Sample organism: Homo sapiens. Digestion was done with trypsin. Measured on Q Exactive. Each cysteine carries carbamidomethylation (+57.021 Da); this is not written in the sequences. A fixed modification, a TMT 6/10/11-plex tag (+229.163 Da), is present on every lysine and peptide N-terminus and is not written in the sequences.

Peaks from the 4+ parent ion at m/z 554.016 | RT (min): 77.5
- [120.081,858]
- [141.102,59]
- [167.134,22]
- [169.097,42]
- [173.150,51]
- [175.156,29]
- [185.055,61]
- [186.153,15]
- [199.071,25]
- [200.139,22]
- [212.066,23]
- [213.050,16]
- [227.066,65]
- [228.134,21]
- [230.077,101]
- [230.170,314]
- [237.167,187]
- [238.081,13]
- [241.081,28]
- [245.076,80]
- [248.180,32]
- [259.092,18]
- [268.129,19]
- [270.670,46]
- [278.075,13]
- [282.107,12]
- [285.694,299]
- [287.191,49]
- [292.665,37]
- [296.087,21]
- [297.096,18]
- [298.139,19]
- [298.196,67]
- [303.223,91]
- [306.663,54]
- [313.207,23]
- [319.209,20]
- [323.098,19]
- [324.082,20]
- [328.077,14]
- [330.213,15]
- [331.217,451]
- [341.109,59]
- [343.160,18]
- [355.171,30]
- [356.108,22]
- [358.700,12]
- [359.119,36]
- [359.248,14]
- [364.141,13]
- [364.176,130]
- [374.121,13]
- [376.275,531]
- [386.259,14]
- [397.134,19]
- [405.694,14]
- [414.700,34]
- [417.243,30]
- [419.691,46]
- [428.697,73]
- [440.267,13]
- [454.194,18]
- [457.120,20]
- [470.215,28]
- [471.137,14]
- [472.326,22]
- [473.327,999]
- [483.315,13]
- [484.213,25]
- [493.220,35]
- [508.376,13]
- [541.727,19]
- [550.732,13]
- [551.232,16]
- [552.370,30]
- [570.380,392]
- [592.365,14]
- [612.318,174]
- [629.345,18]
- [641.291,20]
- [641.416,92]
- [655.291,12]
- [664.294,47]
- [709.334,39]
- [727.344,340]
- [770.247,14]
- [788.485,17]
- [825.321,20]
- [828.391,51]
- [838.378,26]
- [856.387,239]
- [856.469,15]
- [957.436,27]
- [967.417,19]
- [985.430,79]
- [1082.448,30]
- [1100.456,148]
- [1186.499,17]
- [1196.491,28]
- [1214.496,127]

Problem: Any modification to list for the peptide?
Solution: Yes. Reportable: phosphorylation on S3.

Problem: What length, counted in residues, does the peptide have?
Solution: It has 15 residues.

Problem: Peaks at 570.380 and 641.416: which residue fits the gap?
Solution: With a residue mass of 71.037, alanine (A) matches the gap of 71.036.

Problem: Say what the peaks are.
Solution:
mz,ion
473.327,y2
120.081,Imm-F
376.275,y1
331.217,b1
570.380,y3
727.344,b5-H3PO4
230.170,cleaved tag
285.694,y3²⁺
856.387,b6-H3PO4
237.167,y2²⁺
612.318,b4-H3PO4
1100.456,b8-H3PO4
1214.496,b9-H3PO4
230.077,internal-DN
641.416,y4
303.223,a1
245.076,internal-DE
985.430,b7-H3PO4
227.066,internal-DE-H2O
341.109,internal-EDN-H2O
141.102,internal-AP-CO
169.097,internal-AP
359.119,internal-EDN
552.370,y3-H2O
241.081,internal-EE-H2O
356.108,internal-DEE-H2O
200.139,internal-NL-CO
228.134,internal-NL
825.321,b5
343.160,internal-DNL
259.092,internal-EE
788.485,y5
359.248,y1-NH3
374.121,internal-DEE

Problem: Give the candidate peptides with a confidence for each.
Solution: TPS[+79.9663]DDEEDNLFAPPK (confidence 90%) / T[+79.9663]PSDDEEDNLFAPPK (confidence 10%)

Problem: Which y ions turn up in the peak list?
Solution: y1, y2, y3, y4 and y5.

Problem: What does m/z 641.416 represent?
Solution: m/z 641.416 represents y4, namely the last 4 residues (APPK), charge 1+.

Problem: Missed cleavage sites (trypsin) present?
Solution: The peptide contains none.